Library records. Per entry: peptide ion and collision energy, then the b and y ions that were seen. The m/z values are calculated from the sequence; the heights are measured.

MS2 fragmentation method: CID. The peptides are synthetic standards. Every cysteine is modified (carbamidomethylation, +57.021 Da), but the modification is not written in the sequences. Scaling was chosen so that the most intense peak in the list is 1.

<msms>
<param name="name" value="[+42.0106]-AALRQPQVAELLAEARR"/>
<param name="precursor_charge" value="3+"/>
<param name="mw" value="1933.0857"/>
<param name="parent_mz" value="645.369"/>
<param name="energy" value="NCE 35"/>
<m_z>185.092 201.632 227.642 291.672 298.176 301.672 331.220 340.198 358.214 402.257 404.227 414.756 454.277 479.277 489.280 514.796 531.300 553.801 564.330 582.336 602.337 610.343 628.359 666.885 676.886 679.389 702.404 715.421 740.915 766.925 802.444 807.447 818.966 828.505 875.508 880.494 906.516 911.026 957.548 977.553 1028.585 1106.595 1219.679 1332.763 1403.801 1532.843</m_z>
<i>0.01 0.10 0.04 0.03 0.06 0.03 0.01 0.03 0.06 0.07 0.13 0.24 0.57 0.05 0.15 0.11 0.07 0.08 0.06 0.39 0.29 0.06 0.08 0.03 0.77 0.02 0.02 0.14 0.34 0.02 0.09 0.37 0.02 0.06 0.02 1.00 0.18 0.02 0.03 0.09 0.03 0.34 0.10 0.02 0.02 0.07</i>
<ion>"b2" "y3^2" "b4^2" "b5^2" "b3" "y5^2" "y2" "b6^2" "y6^2" "y3" "b7^2" "y7^2" "b4" "y8^2" "b9^2" "y9^2" "y4" "b10^2" "y10^2" "b5" "y5" "b11^2" "y11^2" "b12^2" "y12^2" "b6" "b13^2" "y6" "y13^2" "b14^2" "b15^2" "b7" "y14^2" "y7" "y15^2" "b16^2" "b8" "y16^2" "y8" "b9" "y9" "b10" "b11" "b12" "b13" "b14"</ion>
</msms>

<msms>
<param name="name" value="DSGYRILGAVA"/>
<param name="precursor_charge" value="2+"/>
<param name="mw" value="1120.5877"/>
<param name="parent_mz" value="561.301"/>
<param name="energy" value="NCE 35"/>
<m_z>189.123 317.182 430.266 460.272 467.243 516.777 543.350 579.252 692.336 699.451 805.420 862.442 919.536 933.479</m_z>
<i>0.04 0.05 0.03 0.09 0.18 1.00 0.06 0.02 0.03 0.02 0.16 0.04 0.04 0.28</i>
<ion>"y2" "y4" "y5" "y9^2" "b9^2" "b10^2" "y6" "b5" "b6" "y7" "b7" "b8" "y9" "b9"</ion>
</msms>

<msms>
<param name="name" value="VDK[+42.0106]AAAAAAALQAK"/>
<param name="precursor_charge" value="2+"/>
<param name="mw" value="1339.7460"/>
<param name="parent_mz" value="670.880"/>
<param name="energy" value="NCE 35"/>
<m_z>218.150 335.182 336.706 346.208 370.701 385.208 407.743 441.738 456.245 459.293 498.280 527.282 530.330 562.309 563.833 597.828 598.320 601.367 621.346 740.394 743.441 811.431 814.478 882.468 885.515 956.552 995.552 1123.611 1126.658 1194.648</m_z>
<i>0.10 0.01 0.01 0.41 0.01 0.41 0.01 0.02 0.34 0.64 0.02 0.55 0.74 0.01 0.34 0.03 0.66 0.86 0.11 0.68 0.97 0.56 0.92 0.53 1.00 0.56 0.63 0.25 0.02 0.21</i>
<ion>"y2" "b7^2" "y7^2" "y3" "b8^2" "b3" "y9^2" "b10^2" "b4" "y4" "b11^2" "b5" "y5" "b12^2" "y12^2" "b13^2" "b6" "y6" "y13^2" "b8" "y8" "b9" "y9" "b10" "y10" "y11" "b11" "b12" "y12" "b13"</ion>
</msms>

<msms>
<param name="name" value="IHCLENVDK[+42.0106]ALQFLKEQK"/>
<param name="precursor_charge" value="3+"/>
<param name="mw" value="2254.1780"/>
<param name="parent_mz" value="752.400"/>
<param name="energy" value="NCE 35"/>
<m_z>251.150 404.214 411.181 532.309 576.279 611.798 637.877 645.393 653.308 695.390 732.369 744.925 792.461 801.946 805.903 862.445 866.419 920.520 923.009 981.446 991.014 1003.025 1033.604 1055.043 1071.554 1104.641 1222.589 1274.747</m_z>
<i>0.08 0.01 0.04 0.02 0.01 0.02 0.02 0.02 0.02 0.01 0.02 0.01 0.03 0.04 0.02 0.02 0.08 0.03 0.18 0.02 0.03 1.00 0.02 0.02 0.01 0.01 0.01 0.01</i>
<ion>"b2" "y3" "b3" "y4" "b9^2" "b10^2" "y10^2" "y5" "b5" "y11^2" "b12^2" "y12^2" "y6" "y13^2" "b13^2" "b14^2" "b7" "y7" "y15^2" "b8" "b16^2" "y16^2" "y8" "b17^2" "y17^2" "y9" "b10" "y10"</ion>
</msms>

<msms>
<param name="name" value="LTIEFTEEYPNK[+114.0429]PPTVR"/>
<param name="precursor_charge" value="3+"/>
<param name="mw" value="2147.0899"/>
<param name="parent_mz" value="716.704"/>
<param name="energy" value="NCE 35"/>
<m_z>215.139 274.187 285.174 328.223 375.235 406.243 457.266 463.264 472.288 511.791 569.341 593.322 604.334 657.844 705.382 722.365 772.889 790.386 811.478 834.424 838.912 846.423 887.438 910.944 925.521 937.962 963.467 967.486 987.496 1018.010 1022.574 1126.530 1185.637 1314.680</m_z>
<i>0.07 0.02 0.06 0.03 0.03 0.05 0.16 0.05 0.09 0.73 0.81 0.28 0.11 0.12 0.36 0.04 0.34 0.12 0.03 0.05 0.05 0.72 0.09 0.64 0.04 0.06 0.06 1.00 0.04 0.23 0.18 0.06 0.03 0.01</i>
<ion>"b2" "y2" "y5^2" "b3" "y3" "y6^2" "b4" "y7^2" "y4" "y8^2" "y5" "y9^2" "b5" "y10^2" "b6" "y11^2" "y12^2" "b12^2" "y6" "b7" "b13^2" "y13^2" "b14^2" "y14^2" "y7" "b15^2" "b8" "y15^2" "b16^2" "y16^2" "y8" "b9" "y9" "y10"</ion>
</msms>

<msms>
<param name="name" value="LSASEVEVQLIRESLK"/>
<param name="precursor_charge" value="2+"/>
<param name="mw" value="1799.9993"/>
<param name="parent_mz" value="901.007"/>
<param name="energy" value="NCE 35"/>
<m_z>260.197 272.160 347.229 359.193 476.271 488.235 493.803 543.338 587.304 607.859 632.373 657.393 663.375 716.346 721.914 727.896 745.457 765.430 771.412 800.949 815.415 827.954 844.465 858.541 943.473 986.599 1056.557 1085.668 1169.641 1214.710 1313.779 1325.742 1442.821 1454.785 1529.853 1541.817 1600.891 1654.901</m_z>
<i>0.03 0.02 0.12 0.17 0.22 0.09 0.03 0.17 0.13 0.10 1.00 0.22 0.17 0.18 0.20 0.20 0.67 0.68 0.16 0.32 0.20 0.17 0.59 0.95 0.16 0.78 0.26 0.82 0.18 0.89 0.47 0.29 0.09 0.34 0.05 0.34 0.02 0.41</i>
<ion>"y2" "b3" "y3" "b4" "y4" "b5" "y8^2" "y9^2" "b6" "y10^2" "y5" "y11^2" "b12^2" "b7" "y12^2" "b13^2" "y6" "y13^2" "b14^2" "y14^2" "b8" "b15^2" "y15^2" "y7" "b9" "y8" "b10" "y9" "b11" "y10" "y11" "b12" "y12" "b13" "y13" "b14" "y14" "b15"</ion>
</msms>

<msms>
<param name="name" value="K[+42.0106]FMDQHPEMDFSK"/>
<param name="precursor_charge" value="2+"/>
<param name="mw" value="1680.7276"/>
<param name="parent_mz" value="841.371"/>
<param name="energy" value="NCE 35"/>
<m_z>318.181 381.213 449.222 496.240 559.750 564.249 593.755 617.264 627.281 651.268 682.784 692.307 724.802 756.323 768.318 829.366 853.376 926.419 990.435 1055.462 1118.494 1186.502 1233.521 1301.529 1364.561 1448.597 1511.629 1535.629</m_z>
<i>0.18 0.23 0.17 0.10 0.02 0.30 0.01 0.02 0.18 0.04 0.23 0.11 0.03 0.20 0.05 0.74 1.00 0.02 0.38 0.12 0.23 0.11 0.24 0.32 0.21 0.13 0.02 0.06</i>
<ion>"b2" "y3" "b3" "y4" "y9^2" "b4" "b9^2" "y10^2" "y5" "b10^2" "y11^2" "b5" "b11^2" "y6" "b12^2" "b6" "y7" "b7" "y8" "b8" "y9" "b9" "y10" "b10" "y11" "b11" "y12" "b12"</ion>
</msms>

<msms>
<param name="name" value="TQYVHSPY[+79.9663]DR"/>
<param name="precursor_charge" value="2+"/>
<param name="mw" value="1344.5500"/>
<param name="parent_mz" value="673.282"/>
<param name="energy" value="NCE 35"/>
<m_z>230.114 358.672 359.134 393.177 427.663 477.197 492.245 533.176 558.729 586.226 622.758 629.304 630.228 716.336 717.260 813.389 854.319 953.388 1056.419 1116.451 1171.446</m_z>
<i>0.22 0.02 0.01 0.43 0.10 0.02 0.14 0.03 0.43 0.03 0.03 0.53 0.72 0.32 1.00 0.03 0.98 0.32 0.02 0.26 0.16</i>
<ion>"b2" "b6^2" "y5^2" "b3" "y6^2" "y7^2" "b4" "y3" "y8^2" "b9^2" "y9^2" "b5" "y4" "b6" "y5" "b7" "y6" "y7" "b8" "y8" "b9"</ion>
</msms>

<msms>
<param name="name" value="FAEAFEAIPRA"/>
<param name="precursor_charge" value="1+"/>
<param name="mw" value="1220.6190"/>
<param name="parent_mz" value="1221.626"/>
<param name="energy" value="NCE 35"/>
<m_z>343.209 348.155 419.193 456.293 527.330 566.261 656.373 695.304 766.341 803.441 874.478 879.425 1003.521 1132.579</m_z>
<i>0.03 0.08 0.10 0.18 0.73 0.03 0.06 0.07 0.09 0.14 1.00 0.04 0.03 0.03</i>
<ion>"y3" "b3" "b4" "y4" "y5" "b5" "y6" "b6" "b7" "y7" "y8" "b8" "y9" "b10"</ion>
</msms>

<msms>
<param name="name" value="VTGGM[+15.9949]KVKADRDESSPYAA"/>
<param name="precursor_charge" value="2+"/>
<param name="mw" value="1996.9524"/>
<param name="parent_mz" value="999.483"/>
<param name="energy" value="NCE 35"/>
<m_z>421.208 508.240 689.365 724.315 789.383 899.425 919.441 949.949 954.960 1110.470 1181.507 1274.652 1309.602 1403.695 1408.670 1577.759</m_z>
<i>0.18 0.06 0.12 0.06 0.12 0.12 0.35 0.18 1.00 0.18 0.29 0.24 0.41 0.12 0.18 0.12</i>
<ion>"y4" "y5" "b7" "y7" "b15^2" "y17^2" "b17^2" "y18^2" "b18^2" "y10" "y11" "b12" "y12" "b13" "y13" "b15"</ion>
</msms>

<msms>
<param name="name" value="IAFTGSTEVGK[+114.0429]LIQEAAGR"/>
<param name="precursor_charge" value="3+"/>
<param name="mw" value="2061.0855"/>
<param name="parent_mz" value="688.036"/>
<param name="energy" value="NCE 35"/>
<m_z>232.140 303.178 316.162 332.197 372.704 374.215 429.246 433.245 490.266 503.257 550.315 577.298 578.825 603.312 628.359 631.316 659.854 678.346 716.396 743.405 744.400 780.425 786.921 807.388 815.431 844.946 857.484 865.955 880.465 906.457 915.983 939.489 944.494 963.478 975.008 1099.622 1156.643 1205.616 1318.700</m_z>
<i>0.04 0.07 0.03 0.06 0.03 0.10 0.03 0.07 0.04 0.19 0.07 0.03 0.14 0.08 0.09 0.48 0.20 0.06 0.05 0.10 0.21 0.07 0.15 0.05 0.55 0.04 0.13 0.76 0.06 0.10 0.05 1.00 0.02 0.02 0.33 0.01 0.02 0.02 0.02</i>
<ion>"y2" "y3" "y6^2" "b3" "y7^2" "y4" "y8^2" "b4" "b5" "y5" "y9^2" "b6" "y10^2" "b11^2" "y11^2" "y6" "b12^2" "b7" "b13^2" "y13^2" "y7" "b14^2" "y14^2" "b8" "y15^2" "b15^2" "y8" "y16^2" "b16^2" "b9" "b17^2" "y17^2" "b18^2" "b10" "y18^2" "y9" "y10" "b11" "b12"</ion>
</msms>